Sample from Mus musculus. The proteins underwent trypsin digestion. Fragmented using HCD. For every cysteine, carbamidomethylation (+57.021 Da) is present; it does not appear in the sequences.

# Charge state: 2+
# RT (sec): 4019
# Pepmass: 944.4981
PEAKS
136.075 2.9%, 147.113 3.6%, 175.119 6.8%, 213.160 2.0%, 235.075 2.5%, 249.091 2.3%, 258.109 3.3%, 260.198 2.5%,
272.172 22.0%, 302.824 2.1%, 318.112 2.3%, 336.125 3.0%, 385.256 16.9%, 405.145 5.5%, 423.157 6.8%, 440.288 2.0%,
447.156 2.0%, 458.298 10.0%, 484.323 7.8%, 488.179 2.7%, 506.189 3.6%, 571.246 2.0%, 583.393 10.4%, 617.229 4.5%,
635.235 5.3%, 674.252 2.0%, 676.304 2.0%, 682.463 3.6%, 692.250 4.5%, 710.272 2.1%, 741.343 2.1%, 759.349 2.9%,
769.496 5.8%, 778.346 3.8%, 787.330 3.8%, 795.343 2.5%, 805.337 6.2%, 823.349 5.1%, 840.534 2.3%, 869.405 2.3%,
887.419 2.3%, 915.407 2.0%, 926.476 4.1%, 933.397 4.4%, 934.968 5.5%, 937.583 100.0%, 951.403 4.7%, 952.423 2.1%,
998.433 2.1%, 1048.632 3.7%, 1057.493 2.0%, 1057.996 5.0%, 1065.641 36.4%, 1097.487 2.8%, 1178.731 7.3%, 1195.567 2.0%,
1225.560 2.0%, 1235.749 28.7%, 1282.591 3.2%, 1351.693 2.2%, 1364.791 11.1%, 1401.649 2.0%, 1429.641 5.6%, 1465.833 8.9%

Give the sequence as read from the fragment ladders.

Given a precursor m/z of 944.4981 and a charge of 2+, the neutral mass equals 1886.982 Da.

y series from the C-terminal end, starting value H2O + H+ (19.018):
y1 175.119: +156.101 = R
y2 272.172: +97.053 = P
y3 385.256: +113.084 = L/I
y4 484.323: +99.067 = V
y5 583.393: +99.070 = V
y6 682.463: +99.070 = V
y7 769.496: +87.033 = S
y8 840.534: +71.038 = A
y9 937.583: +97.049 = P
y10 1065.641: +128.058 = Q
y11 1178.731: +113.090 = L/I
y12 1235.749: +57.018 = G
y13 1364.791: +129.042 = E
y14 1465.833: +101.042 = T
Subtracting the last y ion from MH+: 422.16 = an open gap

The b series goes from the N-terminus, and its starting value is a proton (1.007):
b ion 423.157: +422.150 = an open gap
b ion 710.272: +287.115 = a gap consistent with T + W
b ion 823.349: +113.077 = L/I
b ion 951.403: +128.054 = Q

The steps fix <gap 422.150>TEGLQPASVVVLPR, where a mass stands for residues that they leave open. Any L could be I.

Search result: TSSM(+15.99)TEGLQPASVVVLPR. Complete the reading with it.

Gap 422.150 -> TSSM(+15.99) (422.147)
Whole peptide: calculated 1886.977 Da, measured 1886.982.

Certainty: 99%
Identified fragments:
175.12: y(1)
213.16: int. VL
235.08: int. SM(+15.99)
249.09: int. M(+15.99)T
258.11: b(3)-H2O
272.17: y(2)
318.11: int. SM(+15.99)T-H2O
336.13: int. SM(+15.99)T
385.26: y(3)
405.15: b(4)-H2O
423.16: b(4)
484.32: y(4)
506.19: b(5)-H2O
583.39: y(5)
635.24: b(6)-H2O
682.46: y(6)
692.25: b(7)-H2O
710.27: b(7)
759.35: b(8)-CH4SO
769.50: y(7)
805.34: b(8)-H2O
823.35: b(8)
840.53: y(8)
933.40: b(9)-H2O
937.58: y(9)
951.40: b(9)
1065.64: y(10)
1178.73: y(11)
1235.75: y(12)
1364.79: y(13)
1465.83: y(14)